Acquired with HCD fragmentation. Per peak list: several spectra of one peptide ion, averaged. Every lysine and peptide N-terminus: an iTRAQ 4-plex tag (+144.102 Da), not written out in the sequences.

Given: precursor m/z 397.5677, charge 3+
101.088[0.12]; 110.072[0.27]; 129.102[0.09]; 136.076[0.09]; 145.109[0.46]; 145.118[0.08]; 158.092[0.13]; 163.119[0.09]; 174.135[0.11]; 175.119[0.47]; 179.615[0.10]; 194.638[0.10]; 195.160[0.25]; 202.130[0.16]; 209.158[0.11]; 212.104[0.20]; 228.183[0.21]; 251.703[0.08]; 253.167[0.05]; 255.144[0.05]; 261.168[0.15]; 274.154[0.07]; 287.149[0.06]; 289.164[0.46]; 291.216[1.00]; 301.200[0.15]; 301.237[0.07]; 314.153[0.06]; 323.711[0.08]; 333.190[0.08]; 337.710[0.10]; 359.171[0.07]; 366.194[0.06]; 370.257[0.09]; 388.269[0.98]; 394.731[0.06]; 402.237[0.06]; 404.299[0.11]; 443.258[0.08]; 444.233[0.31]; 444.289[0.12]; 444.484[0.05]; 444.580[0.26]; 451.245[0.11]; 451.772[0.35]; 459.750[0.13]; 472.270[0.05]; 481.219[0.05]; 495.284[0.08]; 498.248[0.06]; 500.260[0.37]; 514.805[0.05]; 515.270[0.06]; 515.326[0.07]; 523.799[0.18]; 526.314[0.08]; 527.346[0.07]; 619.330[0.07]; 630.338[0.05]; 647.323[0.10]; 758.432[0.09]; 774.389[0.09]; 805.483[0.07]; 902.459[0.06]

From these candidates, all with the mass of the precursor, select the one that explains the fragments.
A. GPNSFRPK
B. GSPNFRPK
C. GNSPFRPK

Candidate B.

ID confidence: 99%
Identified fragments: [(291.22, "y1+"), (388.27, "y2+"), (289.16, "b2+"), (145.11, "whole tag"), (500.26, "b4+"), (451.77, "y6++"), (212.10, "internal PN"), (202.13, "b1+"), (261.17, "a2+"), (174.14, "a1+"), (647.32, "b5+"), (194.64, "y2++"), (337.71, "y4-NH3++"), (370.26, "y2-H2O+"), (495.28, "y7++"), (443.26, "y6-NH3++"), (527.35, "y3-NH3+"), (359.17, "internal PNF"), (805.48, "y5+"), (619.33, "a5+"), (515.27, "internal PNFR"), (394.73, "y5-NH3++"), (472.27, "a4+")]